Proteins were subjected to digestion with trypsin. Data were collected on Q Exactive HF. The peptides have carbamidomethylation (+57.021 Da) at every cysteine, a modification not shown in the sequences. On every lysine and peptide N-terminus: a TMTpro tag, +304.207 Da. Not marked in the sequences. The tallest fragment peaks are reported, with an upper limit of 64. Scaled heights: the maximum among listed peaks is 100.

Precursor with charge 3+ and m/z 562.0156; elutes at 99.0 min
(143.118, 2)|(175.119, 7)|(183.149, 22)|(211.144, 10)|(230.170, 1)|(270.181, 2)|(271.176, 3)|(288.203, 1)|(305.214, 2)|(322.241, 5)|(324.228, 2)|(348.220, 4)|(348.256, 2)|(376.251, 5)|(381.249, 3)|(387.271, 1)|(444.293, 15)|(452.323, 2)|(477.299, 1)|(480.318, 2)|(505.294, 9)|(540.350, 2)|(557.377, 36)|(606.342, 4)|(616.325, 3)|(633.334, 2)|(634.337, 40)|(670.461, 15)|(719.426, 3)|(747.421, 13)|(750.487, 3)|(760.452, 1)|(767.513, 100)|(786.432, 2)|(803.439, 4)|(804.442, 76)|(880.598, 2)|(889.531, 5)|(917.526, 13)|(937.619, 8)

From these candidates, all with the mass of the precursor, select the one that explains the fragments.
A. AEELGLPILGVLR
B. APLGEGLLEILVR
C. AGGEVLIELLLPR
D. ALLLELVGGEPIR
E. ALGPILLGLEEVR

Answer: A

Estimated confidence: 99%
Peak assignments:
mz,ion
175.119,y1
288.203,y2
387.271,y3
444.293,y4
557.377,y5
670.461,y6
767.513,y7
880.598,y8
937.619,y9
376.251,b1
505.294,b2
634.337,b3
747.421,b4
804.442,b5
917.526,b6
271.176,y2-NH3
540.350,y5-NH3
750.487,y7-NH3
616.325,b3-H2O
786.432,b5-H2O
348.256,a1
477.299,a2
606.342,a3
719.426,a4
889.531,a6
183.149,internal LP-CO
211.144,internal LP
270.181,internal LGV
324.228,internal LPI
381.249,internal LGLP
480.318,internal PILGV
305.214,cleaved tag